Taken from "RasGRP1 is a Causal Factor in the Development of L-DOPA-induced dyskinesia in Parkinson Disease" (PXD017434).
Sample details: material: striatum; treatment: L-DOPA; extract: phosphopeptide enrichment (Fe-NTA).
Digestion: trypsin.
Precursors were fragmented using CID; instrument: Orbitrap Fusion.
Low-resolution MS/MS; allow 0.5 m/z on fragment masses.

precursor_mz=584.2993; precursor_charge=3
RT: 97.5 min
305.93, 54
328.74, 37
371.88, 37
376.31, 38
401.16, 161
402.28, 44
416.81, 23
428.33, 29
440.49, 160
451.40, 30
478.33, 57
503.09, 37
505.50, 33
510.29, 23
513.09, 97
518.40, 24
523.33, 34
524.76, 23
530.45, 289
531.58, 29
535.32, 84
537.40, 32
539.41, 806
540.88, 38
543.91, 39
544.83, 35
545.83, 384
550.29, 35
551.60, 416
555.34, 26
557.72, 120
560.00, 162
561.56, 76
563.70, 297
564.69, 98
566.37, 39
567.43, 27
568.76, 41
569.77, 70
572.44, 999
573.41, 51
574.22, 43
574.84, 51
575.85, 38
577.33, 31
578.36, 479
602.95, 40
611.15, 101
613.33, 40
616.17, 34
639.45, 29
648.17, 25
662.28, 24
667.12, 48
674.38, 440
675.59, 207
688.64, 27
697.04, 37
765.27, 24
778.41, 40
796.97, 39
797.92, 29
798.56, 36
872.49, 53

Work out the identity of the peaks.
y9++: 539.41
parent-H2O+++: 578.36
b4: 674.38
parent-H3PO4+++: 551.60
y9-H2O++: 530.45
y3: 401.16
y7++: 440.49
b6: 872.49
y3 isotope: 402.28
y6: 778.41
b3-H2O: 555.34

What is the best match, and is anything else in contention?
[TMT6plex]-LETTPTTS[Phospho]PLPER
Reliability: 85%
Runners-up: [TMT6plex]-LETTPTT[Phospho]SPLPER (prob. 5%)
Same sequence; the site is what is uncertain.